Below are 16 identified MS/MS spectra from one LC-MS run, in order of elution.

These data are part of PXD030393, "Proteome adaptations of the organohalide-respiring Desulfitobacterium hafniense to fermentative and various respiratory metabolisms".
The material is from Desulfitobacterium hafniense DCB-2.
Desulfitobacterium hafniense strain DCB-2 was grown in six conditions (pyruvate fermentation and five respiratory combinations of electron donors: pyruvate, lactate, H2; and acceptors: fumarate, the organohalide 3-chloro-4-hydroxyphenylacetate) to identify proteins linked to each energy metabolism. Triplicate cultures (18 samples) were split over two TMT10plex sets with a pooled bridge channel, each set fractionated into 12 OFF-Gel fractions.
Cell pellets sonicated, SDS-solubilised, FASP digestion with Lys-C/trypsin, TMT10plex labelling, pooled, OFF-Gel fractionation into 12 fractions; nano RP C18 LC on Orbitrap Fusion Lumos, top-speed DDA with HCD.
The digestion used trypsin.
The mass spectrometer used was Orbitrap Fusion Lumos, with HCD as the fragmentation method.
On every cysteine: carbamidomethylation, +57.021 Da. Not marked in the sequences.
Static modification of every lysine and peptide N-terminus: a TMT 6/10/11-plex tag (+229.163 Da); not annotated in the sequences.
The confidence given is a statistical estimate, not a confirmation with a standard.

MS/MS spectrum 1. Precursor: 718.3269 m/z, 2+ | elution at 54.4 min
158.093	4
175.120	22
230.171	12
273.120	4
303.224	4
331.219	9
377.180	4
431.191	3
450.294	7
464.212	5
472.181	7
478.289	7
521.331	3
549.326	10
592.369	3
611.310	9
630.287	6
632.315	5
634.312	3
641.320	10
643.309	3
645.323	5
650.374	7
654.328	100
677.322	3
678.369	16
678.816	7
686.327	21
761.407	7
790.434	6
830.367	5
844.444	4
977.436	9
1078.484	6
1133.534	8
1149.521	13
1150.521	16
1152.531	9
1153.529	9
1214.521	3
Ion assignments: 175.120 is y1 | 377.180 is y3 | 464.212 is y4 | 331.219 is b1 | 478.289 is b2 | 549.326 is b3 | 678.369 is b4 | 158.093 is y1-NH3 | 273.120 is y2-NH3 | 761.407 is b5-CH4SO | 303.224 is a1 | 450.294 is a2 | 521.331 is a3 | 650.374 is a4 | 686.327 is precursor-CH4SO 2+ | 230.171 is whole tag
Candidate: TFAEM(+15.99)M(+15.99)SSDR
Conf.: 0.99
Mass error: +4.9 ppm
Species: Desulfitobacterium hafniense

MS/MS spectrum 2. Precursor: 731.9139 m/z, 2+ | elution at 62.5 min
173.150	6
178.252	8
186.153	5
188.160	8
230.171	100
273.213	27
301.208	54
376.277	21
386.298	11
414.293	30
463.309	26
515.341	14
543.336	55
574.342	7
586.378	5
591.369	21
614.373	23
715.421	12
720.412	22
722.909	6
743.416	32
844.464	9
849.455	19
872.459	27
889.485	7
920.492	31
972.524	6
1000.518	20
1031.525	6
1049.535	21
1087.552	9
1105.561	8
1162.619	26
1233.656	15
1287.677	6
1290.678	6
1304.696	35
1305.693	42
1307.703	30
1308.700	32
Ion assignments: 376.277 is y1 | 463.309 is y2 | 591.369 is y3 | 720.412 is y4 | 849.455 is y5 | 920.492 is y6 | 1049.535 is y7 | 1162.619 is y8 | 301.208 is b1 | 414.293 is b2 | 543.336 is b3 | 614.373 is b4 | 743.416 is b5 | 872.459 is b6 | 1000.518 is b7 | 1087.552 is b8 | 574.342 is y3-NH3 | 1031.525 is y7-H2O | 273.213 is a1 | 386.298 is a2 | 515.341 is a3 | 586.378 is a4 | 715.421 is a5 | 844.464 is a6 | 972.524 is a7 | 722.909 is precursor-H2O 2+ | 230.171 is whole tag
Candidate: ALEAEEQSK
Conf.: 0.99
Mass error: +3.5 ppm
Species: Desulfitobacterium hafniense

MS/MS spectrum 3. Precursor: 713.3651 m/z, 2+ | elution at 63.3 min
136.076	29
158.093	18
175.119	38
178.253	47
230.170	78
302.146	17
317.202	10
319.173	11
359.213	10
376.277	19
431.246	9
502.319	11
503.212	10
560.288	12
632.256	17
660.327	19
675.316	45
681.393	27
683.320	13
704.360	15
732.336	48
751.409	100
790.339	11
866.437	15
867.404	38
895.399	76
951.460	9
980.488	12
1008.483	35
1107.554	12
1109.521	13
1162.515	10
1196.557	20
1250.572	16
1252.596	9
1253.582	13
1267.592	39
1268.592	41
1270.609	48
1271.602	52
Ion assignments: 175.119 is y1 | 319.173 is y3 | 751.409 is y7 | 866.437 is y8 | 1109.521 is y10 | 317.202 is b1 | 431.246 is b2 | 560.288 is b3 | 675.316 is b4 | 732.336 is b5 | 895.399 is b6 | 1008.483 is b7 | 1107.554 is b8 | 158.093 is y1-NH3 | 302.146 is y3-NH3 | 867.404 is a6 | 980.488 is a7 | 704.360 is precursor-H2O 2+ | 136.076 is imm Y | 230.170 is whole tag
Candidate: SNEDGYLVGSR
Conf.: 0.99
Mass error: +4.1 ppm
Species: Desulfitobacterium hafniense

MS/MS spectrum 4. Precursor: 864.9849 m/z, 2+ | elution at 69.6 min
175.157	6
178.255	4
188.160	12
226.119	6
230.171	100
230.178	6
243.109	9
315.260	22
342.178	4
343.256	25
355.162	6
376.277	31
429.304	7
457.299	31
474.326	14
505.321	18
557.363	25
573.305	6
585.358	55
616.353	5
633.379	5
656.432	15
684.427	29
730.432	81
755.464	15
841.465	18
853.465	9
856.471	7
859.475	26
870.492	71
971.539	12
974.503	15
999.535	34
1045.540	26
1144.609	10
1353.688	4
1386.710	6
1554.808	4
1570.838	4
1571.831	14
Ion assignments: 376.277 is y1 | 505.321 is y2 | 633.379 is y3 | 730.432 is y4 | 859.475 is y5 | 974.503 is y6 | 1045.540 is y7 | 1144.609 is y8 | 1386.710 is y10 | 343.256 is b1 | 457.299 is b2 | 585.358 is b3 | 684.427 is b4 | 755.464 is b5 | 870.492 is b6 | 999.535 is b7 | 1353.688 is b10 | 616.353 is y3-NH3 | 841.465 is y5-H2O | 853.465 is b6-NH3 | 315.260 is a1 | 429.304 is a2 | 557.363 is a3 | 656.432 is a4 | 971.539 is a7 | 856.471 is precursor-NH3 2+ | 226.119 is internal PQ | 243.109 is internal NQ | 342.178 is internal NQV | 355.162 is internal EPQ | 230.171 is whole tag
Candidate: LNQVADEPQEK
Conf.: 0.99
Mass error: +5.4 ppm
Species: Desulfitobacterium hafniense

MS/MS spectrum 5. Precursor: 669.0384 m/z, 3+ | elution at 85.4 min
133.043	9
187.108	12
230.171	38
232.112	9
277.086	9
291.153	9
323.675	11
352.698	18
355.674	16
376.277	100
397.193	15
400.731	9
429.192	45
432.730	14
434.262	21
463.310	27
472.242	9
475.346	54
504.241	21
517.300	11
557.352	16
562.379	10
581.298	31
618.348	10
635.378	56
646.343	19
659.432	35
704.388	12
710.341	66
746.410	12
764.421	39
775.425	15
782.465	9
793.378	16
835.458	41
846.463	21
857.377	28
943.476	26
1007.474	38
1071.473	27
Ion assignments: 376.277 is y1 | 463.310 is y2 | 562.379 is y3 | 659.432 is y4 | 557.352 is b3 | 704.388 is b4 | 775.425 is b5 | 846.463 is b6 | 782.465 is b6-CH4SO | 230.171 is whole tag
Candidate: VEVM(+15.99)AAIEEEPVSK
Conf.: 0.99
Mass error: +3.9 ppm
Species: Desulfitobacterium hafniense
Probably mixed in: FGM(+15.99)EM(+15.99)VDVAECVK, charge 3, m/z 669.00; its peaks: 434.262 is b2 | 475.346 is y2 | 581.298 is b3 | 635.378 is y3 | 710.341 is b4 | 764.421 is y4 | 835.458 is y5 | 857.377 is b5 | 1071.473 is b7

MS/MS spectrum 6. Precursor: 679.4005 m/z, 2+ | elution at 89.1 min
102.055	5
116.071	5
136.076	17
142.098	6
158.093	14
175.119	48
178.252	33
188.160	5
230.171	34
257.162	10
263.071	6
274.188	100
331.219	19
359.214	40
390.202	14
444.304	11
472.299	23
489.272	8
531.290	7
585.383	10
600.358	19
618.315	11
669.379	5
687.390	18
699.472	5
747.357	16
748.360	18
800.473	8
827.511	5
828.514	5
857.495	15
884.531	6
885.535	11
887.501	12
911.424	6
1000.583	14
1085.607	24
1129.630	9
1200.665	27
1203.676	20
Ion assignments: 175.119 is y1 | 531.290 is y5 | 359.214 is b1 | 472.299 is b2 | 585.383 is b3 | 827.511 is b5 | 884.531 is b6 | 158.093 is y1-NH3 | 331.219 is a1 | 444.304 is a2 | 102.055 is imm E | 230.171 is whole tag | 828.514 is b5 isotope
Candidate: EILLEGVAER
Conf.: 0.99
Mass error: +3.6 ppm
Species: Desulfitobacterium hafniense
Probably mixed in: ELQSLGLDVR, charge 2, m/z 679.90; its peaks: 274.188 is y2 | 600.358 is b3 | 687.390 is b4 | 800.473 is b5 | 857.495 is b6 | 887.501 is y8 | 1000.583 is y9 | 1085.607 is b8

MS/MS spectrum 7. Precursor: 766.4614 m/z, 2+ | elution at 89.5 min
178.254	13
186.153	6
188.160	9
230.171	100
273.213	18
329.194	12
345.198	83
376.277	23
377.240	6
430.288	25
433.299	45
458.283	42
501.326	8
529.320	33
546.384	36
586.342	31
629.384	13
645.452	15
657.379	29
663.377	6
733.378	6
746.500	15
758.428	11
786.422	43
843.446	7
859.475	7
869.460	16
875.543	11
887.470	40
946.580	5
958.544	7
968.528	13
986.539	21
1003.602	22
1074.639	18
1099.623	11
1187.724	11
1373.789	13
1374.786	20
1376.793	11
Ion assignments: 376.277 is y1 | 433.299 is y2 | 546.384 is y3 | 645.452 is y4 | 746.500 is y5 | 875.543 is y6 | 946.580 is y7 | 1003.602 is y8 | 1074.639 is y9 | 1187.724 is y10 | 345.198 is b1 | 458.283 is b2 | 529.320 is b3 | 586.342 is b4 | 657.379 is b5 | 786.422 is b6 | 887.470 is b7 | 986.539 is b8 | 1099.623 is b9 | 869.460 is b7-H2O | 968.528 is b8-H2O | 430.288 is a2 | 501.326 is a3 | 629.384 is a5 | 758.428 is a6 | 859.475 is a7 | 958.544 is a8 | 230.171 is whole tag
Candidate: DLAGAETVLGK
Conf.: 0.99
Mass error: +3.9 ppm
Species: Desulfitobacterium hafniense

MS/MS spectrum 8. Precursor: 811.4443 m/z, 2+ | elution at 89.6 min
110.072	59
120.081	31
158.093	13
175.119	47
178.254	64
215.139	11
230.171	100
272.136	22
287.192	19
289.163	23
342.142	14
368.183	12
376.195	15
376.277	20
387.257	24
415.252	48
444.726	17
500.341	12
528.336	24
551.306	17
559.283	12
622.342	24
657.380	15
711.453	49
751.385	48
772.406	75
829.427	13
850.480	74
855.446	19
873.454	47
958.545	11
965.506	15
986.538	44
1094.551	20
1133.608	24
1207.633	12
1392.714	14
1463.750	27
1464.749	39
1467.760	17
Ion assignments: 175.119 is y1 | 289.163 is y2 | 376.195 is y3 | 850.480 is y7 | 965.506 is y8 | 1094.551 is y9 | 1207.633 is y10 | 287.192 is b1 | 415.252 is b2 | 528.336 is b3 | 657.380 is b4 | 772.406 is b5 | 873.454 is b6 | 986.538 is b7 | 1133.608 is b8 | 158.093 is y1-NH3 | 272.136 is y2-NH3 | 855.446 is b6-H2O | 387.257 is a2 | 500.341 is a3 | 958.545 is a7 | 215.139 is internal TL | 120.081 is imm F | 230.171 is whole tag
Candidate: GQIEDTLFISNR
Conf.: 0.99
Mass error: +4.1 ppm
Species: Desulfitobacterium hafniense

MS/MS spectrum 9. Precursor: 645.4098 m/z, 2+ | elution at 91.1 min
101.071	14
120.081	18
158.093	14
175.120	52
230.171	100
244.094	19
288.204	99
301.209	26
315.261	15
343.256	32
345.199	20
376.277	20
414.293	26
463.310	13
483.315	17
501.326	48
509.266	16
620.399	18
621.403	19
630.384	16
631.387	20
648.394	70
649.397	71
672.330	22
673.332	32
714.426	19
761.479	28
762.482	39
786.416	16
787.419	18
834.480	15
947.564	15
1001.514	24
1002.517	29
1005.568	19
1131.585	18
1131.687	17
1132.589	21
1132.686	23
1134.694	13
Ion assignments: 376.277 is y1 | 463.310 is y2 | 834.480 is y5 | 947.564 is y6 | 343.256 is b1 | 714.426 is b4 | 315.261 is a1 | 230.171 is whole tag
Candidate: LIEELSK
Conf.: 0.85
Mass error: +3.3 ppm
Species: Desulfitobacterium hafniense

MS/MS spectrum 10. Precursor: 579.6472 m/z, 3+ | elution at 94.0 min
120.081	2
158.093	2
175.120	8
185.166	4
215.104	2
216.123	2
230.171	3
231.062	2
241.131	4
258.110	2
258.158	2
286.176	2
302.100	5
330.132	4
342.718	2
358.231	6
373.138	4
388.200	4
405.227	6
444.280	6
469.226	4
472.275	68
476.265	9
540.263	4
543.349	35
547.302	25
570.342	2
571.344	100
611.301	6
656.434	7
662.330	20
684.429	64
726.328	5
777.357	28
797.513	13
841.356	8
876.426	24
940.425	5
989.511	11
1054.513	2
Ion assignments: 175.120 is y1 | 469.226 is y3 | 540.263 is y4 | 611.301 is y5 | 726.328 is y6 | 841.356 is y7 | 940.425 is y8 | 358.231 is b2 | 472.275 is b3 | 571.344 is b4 | 684.429 is b5 | 797.513 is b6 | 158.093 is y1-NH3 | 258.158 is y2-CH4SO | 405.227 is y3-CH4SO | 476.265 is y4-CH4SO | 547.302 is y5-CH4SO | 662.330 is y6-CH4SO | 777.357 is y7-CH4SO | 876.426 is y8-CH4SO | 989.511 is y9-CH4SO | 444.280 is a3 | 543.349 is a4 | 656.434 is a5 | 215.104 is internal VD | 231.062 is internal DD | 258.110 is internal DAA | 302.100 is internal DDA | 330.132 is internal VDD | 373.138 is internal DDAA | 120.081 is imm F | 230.171 is whole tag
Candidate: GANVLIVDDAAFM(+15.99)R
Conf.: 0.99
Mass error: +3.9 ppm
Species: Desulfitobacterium hafniense

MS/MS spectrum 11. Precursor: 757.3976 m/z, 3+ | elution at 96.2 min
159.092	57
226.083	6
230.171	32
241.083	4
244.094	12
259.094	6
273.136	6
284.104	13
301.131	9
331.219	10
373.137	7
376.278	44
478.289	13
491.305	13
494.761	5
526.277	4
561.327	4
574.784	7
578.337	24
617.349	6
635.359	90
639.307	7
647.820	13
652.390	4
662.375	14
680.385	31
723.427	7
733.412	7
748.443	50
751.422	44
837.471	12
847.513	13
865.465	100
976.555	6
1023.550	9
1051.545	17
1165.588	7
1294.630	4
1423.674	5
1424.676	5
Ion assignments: 376.278 is y1 | 491.305 is y2 | 578.337 is y3 | 635.359 is y4 | 748.443 is y5 | 847.513 is y6 | 976.555 is y7 | 331.219 is b1 | 478.289 is b2 | 680.385 is b4 | 751.422 is b5 | 865.465 is b6 | 1051.545 is b7 | 1165.588 is b8 | 1294.630 is b9 | 1423.674 is b10 | 617.349 is y4-H2O | 561.327 is b3-H2O | 662.375 is b4-H2O | 733.412 is b5-H2O | 652.390 is a4 | 723.427 is a5 | 837.471 is a6 | 1023.550 is a7 | 226.083 is internal NE-H2O | 241.083 is internal EE-H2O | 244.094 is internal NE | 259.094 is internal EE | 273.136 is internal NW-CO | 301.131 is internal NW | 373.137 is internal NEE | 159.092 is imm W | 230.171 is whole tag | 1424.676 is b10 isotope
Candidate: TFTTANWNEEVLGSDK
Conf.: 0.99
Mass error: +3.4 ppm
Species: Desulfitobacterium hafniense

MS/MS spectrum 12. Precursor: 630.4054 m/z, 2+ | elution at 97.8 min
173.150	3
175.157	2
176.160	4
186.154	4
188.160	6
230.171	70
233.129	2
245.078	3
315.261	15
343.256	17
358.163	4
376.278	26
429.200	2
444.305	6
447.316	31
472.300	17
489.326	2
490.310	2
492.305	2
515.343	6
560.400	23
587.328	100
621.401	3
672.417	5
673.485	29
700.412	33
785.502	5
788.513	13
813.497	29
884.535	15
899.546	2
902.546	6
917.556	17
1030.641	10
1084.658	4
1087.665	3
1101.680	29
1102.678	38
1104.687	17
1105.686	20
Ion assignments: 376.278 is y1 | 447.316 is y2 | 560.400 is y3 | 673.485 is y4 | 788.513 is y5 | 917.556 is y6 | 343.256 is b1 | 472.300 is b2 | 587.328 is b3 | 700.412 is b4 | 813.497 is b5 | 884.535 is b6 | 899.546 is y6-H2O | 315.261 is a1 | 444.305 is a2 | 672.417 is a4 | 785.502 is a5 | 621.401 is precursor-H2O 2+ | 245.078 is internal ED | 358.163 is internal EDI | 230.171 is whole tag
Candidate: LEDILAK
Conf.: 0.99
Mass error: +4.8 ppm
Species: Desulfitobacterium hafniense

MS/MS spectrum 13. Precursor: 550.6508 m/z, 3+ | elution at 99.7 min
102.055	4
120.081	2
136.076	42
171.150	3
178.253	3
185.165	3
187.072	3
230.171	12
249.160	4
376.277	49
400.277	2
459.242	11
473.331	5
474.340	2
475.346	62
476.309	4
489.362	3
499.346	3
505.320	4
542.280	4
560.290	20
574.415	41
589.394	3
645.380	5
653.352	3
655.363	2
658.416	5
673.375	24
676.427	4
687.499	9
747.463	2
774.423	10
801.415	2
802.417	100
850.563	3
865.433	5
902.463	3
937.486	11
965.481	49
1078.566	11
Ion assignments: 376.277 is y1 | 473.331 is y2 | 653.352 is b3 | 865.433 is b5 | 102.055 is imm E | 120.081 is imm F | 230.171 is whole tag
Candidate: EFFPDIQAPK
Conf.: 0.90
Mass error: +4.6 ppm
Species: Desulfitobacterium hafniense
Probably mixed in: NDTLEYLVVK, charge 3, m/z 551.33; its peaks: 459.242 is b2 | 475.346 is y2 | 560.290 is b3 | 574.415 is y3 | 673.375 is b4 | 687.499 is y4 | 802.417 is b5 | 850.563 is y5 | 965.481 is b6 | 1078.566 is b7

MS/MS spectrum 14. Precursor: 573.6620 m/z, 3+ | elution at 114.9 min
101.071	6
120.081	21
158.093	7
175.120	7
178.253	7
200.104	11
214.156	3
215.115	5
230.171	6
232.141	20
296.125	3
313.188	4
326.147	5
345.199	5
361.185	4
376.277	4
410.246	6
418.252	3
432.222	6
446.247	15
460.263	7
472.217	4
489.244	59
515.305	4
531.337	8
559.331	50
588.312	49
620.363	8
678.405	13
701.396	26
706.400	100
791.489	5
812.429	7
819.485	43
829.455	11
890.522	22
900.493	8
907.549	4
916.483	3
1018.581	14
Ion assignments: 175.120 is y1 | 232.141 is y2 | 361.185 is y3 | 432.222 is y4 | 489.244 is y5 | 588.312 is y6 | 701.396 is y7 | 829.455 is y8 | 900.493 is y9 | 345.199 is b1 | 446.247 is b2 | 559.331 is b3 | 706.400 is b4 | 819.485 is b5 | 890.522 is b6 | 1018.581 is b7 | 158.093 is y1-NH3 | 215.115 is y2-NH3 | 472.217 is y5-NH3 | 812.429 is y8-NH3 | 418.252 is a2 | 531.337 is a3 | 678.405 is a4 | 791.489 is a5 | 200.104 is internal AQ | 313.188 is internal LAQ | 101.071 is imm Q | 120.081 is imm F | 230.171 is whole tag
Candidate: DTLFLAQLVGAEGR
Conf.: 0.99
Mass error: +4.4 ppm
Species: Desulfitobacterium hafniense

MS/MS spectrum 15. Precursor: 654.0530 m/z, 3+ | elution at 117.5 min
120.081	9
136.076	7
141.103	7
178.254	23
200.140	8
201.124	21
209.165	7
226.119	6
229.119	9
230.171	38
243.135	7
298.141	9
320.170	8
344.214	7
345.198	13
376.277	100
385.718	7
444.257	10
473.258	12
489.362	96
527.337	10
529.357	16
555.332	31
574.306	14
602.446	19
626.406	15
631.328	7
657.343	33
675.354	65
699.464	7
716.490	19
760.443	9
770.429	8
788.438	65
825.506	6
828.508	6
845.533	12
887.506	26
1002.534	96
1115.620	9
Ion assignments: 376.277 is y1 | 489.362 is y2 | 602.446 is y3 | 716.490 is y4 | 845.533 is y5 | 344.214 is b1 | 473.258 is b2 | 574.306 is b3 | 675.354 is b4 | 788.438 is b5 | 887.506 is b6 | 1002.534 is b7 | 1115.620 is b8 | 699.464 is y4-NH3 | 828.508 is y5-NH3 | 657.343 is b4-H2O | 770.429 is b5-H2O | 760.443 is a5 | 201.124 is internal DL-CO | 229.119 is internal DL | 243.135 is internal LE | 230.171 is whole tag
Candidate: NETTLVDLENLIK
Conf.: 0.99
Mass error: +4.0 ppm
Species: Desulfitobacterium hafniense

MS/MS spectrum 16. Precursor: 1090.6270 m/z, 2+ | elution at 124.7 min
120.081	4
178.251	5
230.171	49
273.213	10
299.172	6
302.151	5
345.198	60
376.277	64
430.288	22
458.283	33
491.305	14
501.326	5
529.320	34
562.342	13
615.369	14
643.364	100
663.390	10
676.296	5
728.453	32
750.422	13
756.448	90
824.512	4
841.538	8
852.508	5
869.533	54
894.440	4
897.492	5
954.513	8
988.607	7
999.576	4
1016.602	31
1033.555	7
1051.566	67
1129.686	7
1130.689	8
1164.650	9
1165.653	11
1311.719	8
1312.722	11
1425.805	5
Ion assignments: 376.277 is y1 | 491.305 is y2 | 562.342 is y3 | 663.390 is y4 | 750.422 is y5 | 897.492 is y6 | 954.513 is y7 | 1051.566 is y8 | 1164.650 is y9 | 1311.719 is y10 | 345.198 is b1 | 458.283 is b2 | 529.320 is b3 | 643.364 is b4 | 756.448 is b5 | 869.533 is b6 | 1016.602 is b7 | 1129.686 is b8 | 1033.555 is y8-H2O | 852.508 is b6-NH3 | 999.576 is b7-NH3 | 430.288 is a2 | 501.326 is a3 | 615.369 is a4 | 728.453 is a5 | 841.538 is a6 | 988.607 is a7 | 299.172 is internal IAN | 302.151 is internal PGF | 120.081 is imm F | 230.171 is whole tag | 1130.689 is b8 isotope | 1165.653 is y9 isotope | 1312.722 is y10 isotope
Candidate: DIANLIFLPGFSTADK
Conf.: 0.99
Mass error: +4.6 ppm
Species: Desulfitobacterium hafniense